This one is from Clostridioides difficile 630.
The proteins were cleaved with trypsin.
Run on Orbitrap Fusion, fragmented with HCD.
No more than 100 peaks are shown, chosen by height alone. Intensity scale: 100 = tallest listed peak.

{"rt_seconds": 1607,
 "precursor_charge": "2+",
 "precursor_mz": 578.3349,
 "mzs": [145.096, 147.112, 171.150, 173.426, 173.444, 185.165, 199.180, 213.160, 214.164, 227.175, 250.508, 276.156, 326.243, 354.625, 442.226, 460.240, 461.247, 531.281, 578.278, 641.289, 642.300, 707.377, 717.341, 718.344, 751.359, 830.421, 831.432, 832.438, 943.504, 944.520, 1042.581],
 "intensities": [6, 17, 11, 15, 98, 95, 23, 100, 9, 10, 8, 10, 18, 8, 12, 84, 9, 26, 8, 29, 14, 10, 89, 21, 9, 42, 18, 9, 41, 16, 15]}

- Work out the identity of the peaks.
  147.112 y(1); 276.156 y(2); 460.240 y(4); 531.281 y(5); 717.341 y(7); 830.421 y(8); 943.504 y(9); 1042.581 y(10); 213.160 b(2); 326.243 b(3); 442.226 y(4)-H2O; 185.165 a(2); 199.180 internal II-CO; 227.175 internal II; 214.164 b(2)+i; 461.247 y(4)+i; 718.344 y(7)+i

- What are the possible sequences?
    IVIIGEAPSEK (prob. 0.99)

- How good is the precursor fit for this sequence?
  The calculated value is m/z 578.3346, and the resulting error is +0.5 ppm.

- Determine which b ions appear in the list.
  b2 and b3.